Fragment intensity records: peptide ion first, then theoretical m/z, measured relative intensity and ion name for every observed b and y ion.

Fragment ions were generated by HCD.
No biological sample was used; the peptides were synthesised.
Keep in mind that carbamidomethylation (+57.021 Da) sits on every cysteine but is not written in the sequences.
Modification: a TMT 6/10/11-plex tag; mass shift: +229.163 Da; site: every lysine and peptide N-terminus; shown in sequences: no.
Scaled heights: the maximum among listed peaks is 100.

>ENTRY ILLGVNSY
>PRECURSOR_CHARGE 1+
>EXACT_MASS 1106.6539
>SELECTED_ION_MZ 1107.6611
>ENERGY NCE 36
269.113: 2 y(2)
343.254: 92 b(1)
456.338: 100 b(2)
569.422: 48 b(3)
626.444: 76 b(4)
725.512: 17 b(5)
839.555: 12 b(6)
926.587: 3 b(7)

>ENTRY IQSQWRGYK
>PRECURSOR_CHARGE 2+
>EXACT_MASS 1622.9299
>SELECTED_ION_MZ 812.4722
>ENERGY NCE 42
343.254: 62 b(1)
376.276: 100 y(1)
471.313: 42 b(2)
539.339: 13 y(2)
558.345: 29 b(3)
596.361: 57 y(3)
686.403: 58 b(4)
872.483: 12 b(5)
938.541: 14 y(5)
1028.584: 15 b(6)
1153.632: 21 y(7)

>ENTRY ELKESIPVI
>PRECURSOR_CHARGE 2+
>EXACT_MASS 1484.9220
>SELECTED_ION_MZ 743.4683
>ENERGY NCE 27
231.170: 1 y(2)
328.223: 34 y(3)
359.213: 3 b(1)
441.307: 1 y(4)
472.297: 1 b(2)
479.802: 5 b(4)++
523.318: 9 b(5)++
579.860: 100 b(6)++
628.387: 10 b(7)++
677.921: 59 b(8)++
1045.629: 3 b(5)
1158.714: 19 b(6)

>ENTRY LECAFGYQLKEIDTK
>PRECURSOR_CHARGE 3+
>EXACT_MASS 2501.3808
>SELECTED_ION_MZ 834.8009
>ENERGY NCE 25
472.297: 1 b(2)
477.323: 6 y(2)
592.350: 1 y(3)
834.477: 100 y(5)
899.484: 2 b(11)++
956.026: 2 b(12)++
1013.540: 11 b(13)++
1016.053: 2 y(13)++
1080.574: 2 y(14)++

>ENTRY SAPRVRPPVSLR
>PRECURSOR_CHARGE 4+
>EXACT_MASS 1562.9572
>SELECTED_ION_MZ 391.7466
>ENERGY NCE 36
175.119: 60 y(1)
286.182: 7 y(5)++
288.203: 12 y(2)
299.526: 5 b(6)+++
317.202: 52 b(1)
321.200: 31 b(4)++
331.877: 2 b(7)+++
334.708: 14 y(6)++
364.228: 5 b(8)+++
370.734: 7 b(5)++
375.235: 100 y(3)
388.239: 69 b(2)
392.916: 5 y(10)+++
397.250: 5 b(9)+++
412.759: 7 y(7)++
416.595: 7 y(11)+++
448.785: 5 b(6)++
462.293: 21 y(8)++
463.956: 5 b(11)+++
474.303: 29 y(4)
571.356: 38 y(5)
638.888: 2 b(10)++
668.409: 33 y(6)
740.462: 2 b(5)

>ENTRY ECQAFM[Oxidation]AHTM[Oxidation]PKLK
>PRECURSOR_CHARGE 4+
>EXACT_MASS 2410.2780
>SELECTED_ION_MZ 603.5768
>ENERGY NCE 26
359.213: 10 b(1)
376.276: 14 y(1)
443.609: 41 y(7)+++
467.288: 10 y(8)+++
472.339: 72 y(4)++
516.300: 14 y(9)+++
545.857: 52 y(5)++
565.323: 28 y(10)+++
589.002: 21 y(11)+++
596.380: 100 y(6)++
610.773: 48 b(8)++
647.302: 28 b(3)
664.910: 59 y(7)++
700.428: 55 y(8)++
718.339: 62 b(4)
734.815: 21 b(10)++
773.946: 31 y(9)++
865.408: 34 b(5)
1012.443: 10 b(6)
1083.480: 24 b(7)

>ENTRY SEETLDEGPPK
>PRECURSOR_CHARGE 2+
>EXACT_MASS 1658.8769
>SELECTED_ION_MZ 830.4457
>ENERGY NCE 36
317.202: 16 b(1)
376.276: 29 y(1)
446.245: 23 b(2)
473.328: 21 y(2)
570.381: 55 y(3)
575.287: 34 b(3)
627.403: 75 y(4)
756.445: 55 y(5)
789.419: 34 b(5)
871.472: 25 y(6)
904.446: 100 b(6)
984.556: 13 y(7)
1033.489: 40 b(7)
1085.604: 15 y(8)
1090.510: 44 b(8)
1187.563: 7 b(9)
1214.647: 8 y(9)
1343.689: 6 y(10)

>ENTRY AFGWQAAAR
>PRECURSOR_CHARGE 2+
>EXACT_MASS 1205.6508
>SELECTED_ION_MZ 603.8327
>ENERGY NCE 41
175.119: 100 y(1)
246.156: 13 y(2)
301.207: 56 b(1)
317.193: 11 y(3)
351.688: 2 y(6)++
388.230: 16 y(4)
448.276: 32 b(2)
505.297: 94 b(3)
516.289: 11 y(5)
691.377: 66 b(4)
702.368: 9 y(6)
759.390: 26 y(7)
819.435: 51 b(5)
890.472: 26 b(6)
906.458: 32 y(8)
961.509: 10 b(7)

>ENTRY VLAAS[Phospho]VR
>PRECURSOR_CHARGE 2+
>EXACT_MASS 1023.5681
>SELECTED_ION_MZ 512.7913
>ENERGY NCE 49
175.119: 100 y(1)
274.187: 18 y(2)
329.239: 56 b(1)
442.323: 55 b(2)
513.360: 50 b(3)
584.397: 12 b(4)

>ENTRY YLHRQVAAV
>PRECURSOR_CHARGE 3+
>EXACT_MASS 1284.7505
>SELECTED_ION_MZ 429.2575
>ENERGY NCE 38
118.086: 52 y(1)
189.123: 21 y(2)
322.198: 5 y(6)++
393.234: 24 b(1)
400.242: 77 b(4)++
464.272: 100 b(5)++
506.318: 22 b(2)
513.806: 100 b(6)++
549.325: 92 b(7)++
584.843: 12 b(8)++
643.389: 10 y(6)
799.478: 2 b(4)